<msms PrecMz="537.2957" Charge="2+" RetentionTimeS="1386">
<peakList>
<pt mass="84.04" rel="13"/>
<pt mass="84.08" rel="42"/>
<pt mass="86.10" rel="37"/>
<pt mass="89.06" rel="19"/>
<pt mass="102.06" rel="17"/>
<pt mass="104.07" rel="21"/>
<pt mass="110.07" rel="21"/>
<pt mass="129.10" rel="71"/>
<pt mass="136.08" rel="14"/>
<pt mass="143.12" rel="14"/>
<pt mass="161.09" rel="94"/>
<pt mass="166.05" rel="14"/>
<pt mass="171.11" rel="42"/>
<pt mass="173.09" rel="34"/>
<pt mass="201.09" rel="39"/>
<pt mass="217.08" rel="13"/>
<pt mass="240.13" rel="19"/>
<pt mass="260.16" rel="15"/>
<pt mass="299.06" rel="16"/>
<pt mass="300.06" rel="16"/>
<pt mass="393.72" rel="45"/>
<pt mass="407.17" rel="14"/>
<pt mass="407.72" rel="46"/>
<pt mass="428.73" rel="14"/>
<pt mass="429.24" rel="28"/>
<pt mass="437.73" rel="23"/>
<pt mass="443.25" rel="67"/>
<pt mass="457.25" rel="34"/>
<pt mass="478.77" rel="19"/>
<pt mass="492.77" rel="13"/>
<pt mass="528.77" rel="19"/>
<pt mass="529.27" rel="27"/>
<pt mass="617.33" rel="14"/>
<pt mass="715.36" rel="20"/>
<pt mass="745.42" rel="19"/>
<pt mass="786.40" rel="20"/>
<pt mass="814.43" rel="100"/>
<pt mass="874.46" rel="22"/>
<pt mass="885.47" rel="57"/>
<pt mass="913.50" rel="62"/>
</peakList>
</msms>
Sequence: KEKEEAVVAA, fairly high
Mods: none | Molecular formula: C46H80N12O17 | Monoisotopic mass: 1072.5764 Da | Bonds covered: 4 of 9 | Neutral mass: 1072.577 Da
Marked peaks:
84.04 → immonium E-H2O
84.08 → immonium K-NH3
102.06 → immonium E
161.09 → y2
240.13 → b2-H2O
260.16 → y3
407.72 → b7^2
457.25 → b8^2
492.77 → b9^2
715.36 → b6
814.43 → b7
913.50 → b8

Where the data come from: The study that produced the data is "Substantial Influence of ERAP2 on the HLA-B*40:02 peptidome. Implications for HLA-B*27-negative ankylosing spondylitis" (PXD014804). Sample: Homo sapiens. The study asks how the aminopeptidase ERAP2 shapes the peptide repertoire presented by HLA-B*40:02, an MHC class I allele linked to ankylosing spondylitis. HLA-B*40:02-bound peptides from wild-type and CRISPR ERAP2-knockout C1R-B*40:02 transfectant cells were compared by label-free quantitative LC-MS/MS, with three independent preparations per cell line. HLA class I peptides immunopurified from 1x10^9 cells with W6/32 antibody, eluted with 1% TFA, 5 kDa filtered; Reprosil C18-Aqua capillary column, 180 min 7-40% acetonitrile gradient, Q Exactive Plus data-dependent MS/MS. Sample conditions: strain: HMy2.C1R transfected with HLA-B*40:02; material: B lymphoblastoid cells; extract: HLA class I-bound peptides (W6/32 immunoaffinity, acid elution). Digestion protocol: none (no protease). The fragments were produced by HCD.